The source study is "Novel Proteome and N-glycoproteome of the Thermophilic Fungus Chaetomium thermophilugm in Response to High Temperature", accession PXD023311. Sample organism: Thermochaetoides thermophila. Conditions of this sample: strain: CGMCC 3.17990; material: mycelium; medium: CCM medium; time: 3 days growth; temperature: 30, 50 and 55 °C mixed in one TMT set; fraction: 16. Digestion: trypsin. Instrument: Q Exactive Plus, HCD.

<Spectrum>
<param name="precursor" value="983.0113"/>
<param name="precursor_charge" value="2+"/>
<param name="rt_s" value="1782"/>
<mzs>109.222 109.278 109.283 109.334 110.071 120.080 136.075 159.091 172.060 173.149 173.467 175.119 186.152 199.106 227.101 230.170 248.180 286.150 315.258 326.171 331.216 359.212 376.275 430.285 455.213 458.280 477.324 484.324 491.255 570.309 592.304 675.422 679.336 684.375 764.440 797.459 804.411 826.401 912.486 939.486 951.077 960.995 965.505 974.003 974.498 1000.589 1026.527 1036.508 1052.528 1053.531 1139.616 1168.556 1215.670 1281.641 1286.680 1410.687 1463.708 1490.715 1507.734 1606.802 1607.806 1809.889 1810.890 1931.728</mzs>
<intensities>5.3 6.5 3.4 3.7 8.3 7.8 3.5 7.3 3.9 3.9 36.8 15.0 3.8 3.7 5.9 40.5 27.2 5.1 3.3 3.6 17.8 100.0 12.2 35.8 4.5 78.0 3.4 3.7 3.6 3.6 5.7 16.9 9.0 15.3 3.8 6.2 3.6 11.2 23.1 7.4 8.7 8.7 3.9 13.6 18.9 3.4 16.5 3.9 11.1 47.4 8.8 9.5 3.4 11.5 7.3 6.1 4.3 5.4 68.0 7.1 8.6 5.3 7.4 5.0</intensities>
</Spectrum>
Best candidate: [+229.1629]-EVPELN[+0.9840]NIFSTTSQR
Certainty: 99%
Formula: C82[13C]4H138N21[15N]O30 | Calculated monoisotopic mass: 1964.0054 Da | Intensity explained: 74% | Bonds covered: 12 of 14 | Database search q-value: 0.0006 | Taxon: Chaetomium thermophilum | Observed mass: 1964.008 Da | Order not shown by the fragments: T12-Q14
Fragment annotation:
| m/z | ion |
|---|---|
| 175.119 | y1 +R |
| 491.255 | y4 +TSQ |
| 592.304 | y5 +T |
| 679.336 | y6 +S |
| 826.401 | y7 +F |
| 939.486 | y8 +I |
| 1053.531 | y9 +N |
| 1168.556 | y10 +N[+0.9840] |
| 1281.641 | y11 +L |
| 1410.687 | y12 +E |
| 1507.734 | y13 +P |
| 1606.802 | y14 +V |
| 359.212 | b1 +[+229.1629]-E |
| 458.280 | b2 +V |
| 684.375 | b4 +PE |
| 797.459 | b5 +L |
| 912.486 | b6 +N[+0.9840] |
| 1026.527 | b7 +N |
| 1139.616 | b8 +I |
| 1286.680 | b9 +F |
| 286.150 | y2-NH3 |
| 1036.508 | y9-NH3 |
| 1490.715 | y13-NH3 |
| 331.216 | a1 |
| 430.285 | a2 |
| 974.003 | prec-H2O^2 |
| 974.498 | prec-NH3^2 |
| 199.106 | PE-CO internal |
| 227.101 | PE internal |
| 326.171 | VPE internal |
| 455.213 | PELN[+0.9840] internal |
| 120.080 | imm(F) |
| 230.170 | tag ion |
| 1607.806 | y14 iso1 |